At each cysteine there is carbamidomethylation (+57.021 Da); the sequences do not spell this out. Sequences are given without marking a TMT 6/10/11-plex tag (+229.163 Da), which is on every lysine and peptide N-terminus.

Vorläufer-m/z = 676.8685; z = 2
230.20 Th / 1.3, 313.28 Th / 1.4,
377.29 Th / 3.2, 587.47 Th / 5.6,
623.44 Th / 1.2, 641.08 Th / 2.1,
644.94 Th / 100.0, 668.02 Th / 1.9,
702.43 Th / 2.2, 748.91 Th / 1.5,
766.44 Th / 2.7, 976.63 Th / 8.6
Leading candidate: M(ox)PYEPNK
Estimated confidence: 0.90
Chemical formula: C55[13C]8H99N11[15N]2O17S
Calculated monoisotopic mass: 1351.7212 Da
Precursor error: +0.9 ppm
Intensity explained: 15%
Backbone bonds with an ion: 2 of 6
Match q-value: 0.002
From protein: AT-rich interactive domain-containing protein 1B (ARID1B, Q8NFD5)
Residues: 1343-1349
Taxon: Homo sapiens
Neutral mass: 1351.722 Da
Fragment ions:
* 587.47 = y3
* 976.63 = y6
* 377.29 = b1
* 766.44 = b4

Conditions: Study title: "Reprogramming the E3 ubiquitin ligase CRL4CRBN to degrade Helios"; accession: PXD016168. Sample origin: Homo sapiens. Sample conditions: run type: fraction series; strain: Jurkat; material: cells; health: T-cell acute lymphoblastic leukemia cell line; time: 4 hours; tmt channels: vehicle (DMSO) x3, ALV1 1 µM, ALV2 1 µM; fraction: 13. The proteins had been digested by trypsin. Precursors were fragmented using CID; instrument: Orbitrap Fusion Lumos. The fragment scans are low resolution (about ±0.5 m/z).